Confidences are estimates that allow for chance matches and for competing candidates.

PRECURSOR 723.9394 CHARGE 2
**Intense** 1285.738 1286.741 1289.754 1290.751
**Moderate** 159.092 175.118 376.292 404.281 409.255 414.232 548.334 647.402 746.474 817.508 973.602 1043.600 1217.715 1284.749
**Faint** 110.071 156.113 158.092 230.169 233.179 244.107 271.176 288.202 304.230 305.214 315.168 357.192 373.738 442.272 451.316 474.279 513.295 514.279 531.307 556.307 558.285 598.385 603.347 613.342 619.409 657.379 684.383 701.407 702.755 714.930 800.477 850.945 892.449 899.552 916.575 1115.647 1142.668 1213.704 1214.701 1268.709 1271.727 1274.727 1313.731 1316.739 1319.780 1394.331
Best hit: [+304.2071]-VGSVVAVGWIR
Probability: 0.99
Modifications: a TMTpro tag on the N-terminus
Calculated monoisotopic mass: 1445.8679 Da
Mass error: -2.5 ppm
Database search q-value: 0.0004
From protein: Sodium-dependent phosphate transporter 2 (SLC20A2, Q08357)
Precursor neutral mass: 1445.864 Da
Order not fixed by the main ion series: G2-S3
Peak assignments:
m/z 1043.600: y10
m/z 175.118: y1
m/z 817.508: b6
m/z 647.402: b4
m/z 404.281: b1
m/z 973.602: b8
m/z 159.092: imm W
m/z 376.292: a1
m/z 746.474: b5
m/z 548.334: b3
m/z 305.214: intact tag
m/z 701.407: y6
m/z 531.307: y4
m/z 357.192: int GWI
m/z 916.575: b7
m/z 899.552: y8
m/z 613.342: y5-NH3
m/z 271.176: y2-NH3
m/z 684.383: y6-NH3
m/z 619.409: a4
m/z 474.279: y3
m/z 288.202: y2
m/z 158.092: y1-NH3
m/z 513.295: y10-H2O^2
m/z 514.279: y4-NH3
m/z 800.477: y7
m/z 714.930: precursor-H2O^2

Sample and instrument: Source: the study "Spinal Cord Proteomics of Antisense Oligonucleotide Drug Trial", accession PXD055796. This sample is of Homo sapiens origin. Digestion enzyme: trypsin. The instrument in this experiment was Orbitrap Astral; ions were fragmented by HCD.